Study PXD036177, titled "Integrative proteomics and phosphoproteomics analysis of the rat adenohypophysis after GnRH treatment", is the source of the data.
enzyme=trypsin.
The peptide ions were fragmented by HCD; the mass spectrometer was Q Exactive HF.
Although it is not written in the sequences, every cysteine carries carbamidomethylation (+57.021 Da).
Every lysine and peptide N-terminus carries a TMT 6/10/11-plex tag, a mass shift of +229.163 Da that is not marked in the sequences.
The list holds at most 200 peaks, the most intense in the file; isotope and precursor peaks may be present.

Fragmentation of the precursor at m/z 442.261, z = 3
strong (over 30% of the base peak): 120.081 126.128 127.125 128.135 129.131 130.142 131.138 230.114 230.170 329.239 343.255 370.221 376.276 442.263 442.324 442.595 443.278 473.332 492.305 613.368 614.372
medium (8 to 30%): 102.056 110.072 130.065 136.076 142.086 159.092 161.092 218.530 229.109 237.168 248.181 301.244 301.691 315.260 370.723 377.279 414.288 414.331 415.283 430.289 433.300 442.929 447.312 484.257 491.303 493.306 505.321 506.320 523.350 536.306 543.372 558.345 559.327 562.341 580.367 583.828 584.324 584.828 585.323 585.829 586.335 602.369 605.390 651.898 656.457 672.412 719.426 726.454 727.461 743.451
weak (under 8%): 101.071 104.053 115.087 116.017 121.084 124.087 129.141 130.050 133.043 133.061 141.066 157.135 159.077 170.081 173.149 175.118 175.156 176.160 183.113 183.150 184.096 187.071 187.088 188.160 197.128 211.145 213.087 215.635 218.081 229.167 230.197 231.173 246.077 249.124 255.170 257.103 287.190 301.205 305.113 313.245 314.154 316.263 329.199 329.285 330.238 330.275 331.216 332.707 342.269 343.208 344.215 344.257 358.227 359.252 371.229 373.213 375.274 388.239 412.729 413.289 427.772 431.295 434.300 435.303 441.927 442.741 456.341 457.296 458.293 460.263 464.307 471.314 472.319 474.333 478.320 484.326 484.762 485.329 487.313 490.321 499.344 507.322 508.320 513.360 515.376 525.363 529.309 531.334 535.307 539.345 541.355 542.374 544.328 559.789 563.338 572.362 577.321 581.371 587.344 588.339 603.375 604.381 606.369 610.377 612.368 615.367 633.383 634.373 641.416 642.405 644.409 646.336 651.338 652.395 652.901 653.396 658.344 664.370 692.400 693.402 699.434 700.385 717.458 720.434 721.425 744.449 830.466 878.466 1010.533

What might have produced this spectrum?
LYWADAK
Confidence: 99%

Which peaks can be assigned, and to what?
442.26 = parent 3+ | 376.28 = y1 | 230.17 = cleaved tag | 343.26 = b1 | 131.14 = reporter | 126.13 = reporter | 442.60 = parent 3+ 13C | 128.14 = reporter | 130.14 = reporter | 127.13 = reporter | 129.13 = reporter | 506.32 = b2 | 136.08 = Y immonium | 562.34 = y3 | 159.09 = W immonium | 377.28 = y1 13C | 315.26 = a1 | 442.93 = parent 3+ 13C2 | 447.31 = y2 | 430.29 = y2-NH3 | 692.40 = b3 | 344.26 = b1 13C | 231.17 = cleaved tag 13C | 615.37 = y4-H2O | 507.32 = b2 13C | 633.38 = y4 | 316.26 = a1 13C | 544.33 = y3-H2O | 478.32 = a2 | 431.30 = y2-NH3 13C | 693.40 = b3 13C | 878.47 = b5 | 129.14 = reporter | 359.25 = y1-NH3

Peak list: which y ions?
y1, y2, y3 and y4.

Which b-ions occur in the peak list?
b1, b2, b3 and b5.